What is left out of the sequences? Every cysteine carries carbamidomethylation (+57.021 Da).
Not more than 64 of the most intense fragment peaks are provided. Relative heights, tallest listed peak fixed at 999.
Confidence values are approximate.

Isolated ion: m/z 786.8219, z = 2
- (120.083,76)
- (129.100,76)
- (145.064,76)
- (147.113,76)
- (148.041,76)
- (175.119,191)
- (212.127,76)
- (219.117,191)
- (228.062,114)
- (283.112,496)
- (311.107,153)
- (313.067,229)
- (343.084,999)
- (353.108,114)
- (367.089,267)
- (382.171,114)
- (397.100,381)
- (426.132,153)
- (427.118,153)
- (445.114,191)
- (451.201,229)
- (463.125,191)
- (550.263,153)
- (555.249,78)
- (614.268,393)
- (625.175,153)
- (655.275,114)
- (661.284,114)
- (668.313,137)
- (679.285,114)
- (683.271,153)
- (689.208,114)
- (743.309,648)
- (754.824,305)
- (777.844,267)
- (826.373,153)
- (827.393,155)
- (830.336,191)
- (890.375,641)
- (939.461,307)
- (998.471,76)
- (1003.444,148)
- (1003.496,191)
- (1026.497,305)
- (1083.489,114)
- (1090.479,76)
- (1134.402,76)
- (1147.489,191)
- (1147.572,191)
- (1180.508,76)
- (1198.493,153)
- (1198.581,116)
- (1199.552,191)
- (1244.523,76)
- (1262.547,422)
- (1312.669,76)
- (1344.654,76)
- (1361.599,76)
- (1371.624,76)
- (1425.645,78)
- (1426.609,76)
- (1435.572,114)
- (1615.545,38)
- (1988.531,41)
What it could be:
1. M(+15.99)YDGSLFEYM(+15.99)ER (prob. 0.99)
Chemical formula: C68H97N15O24S2
Mass error: +1.3 ppm
Intensity explained: 45%
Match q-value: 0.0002
Observed mass: 1571.629 Da
Annotated peaks:
  120.083 F immonium
  175.119 y1
  283.112 a2
  311.107 b2
  426.132 b3
  451.201 y3
  550.263 y4-CH4SO
  614.268 y4
  655.275 a6
  683.271 b6
  743.309 y5
  754.824 parent-CH4SO(2+)
  826.373 y6-CH4SO
  830.336 b7
  890.375 y6
  939.461 y7-CH4SO
  1003.444 y7
  1090.479 y8
  1147.489 y9
  1244.523 y10-H2O
  1262.547 y10
  1361.599 y11-CH4SO

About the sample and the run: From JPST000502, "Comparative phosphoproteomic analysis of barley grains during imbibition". Sample details: organism: Hordeum vulgare; strain: Golden Promise; material: embryo; extract: phosphopeptide enrichment (HAMMOC, titania). Enzyme used for proteolysis: trypsin. The mass spectrometer was TripleTOF 5600.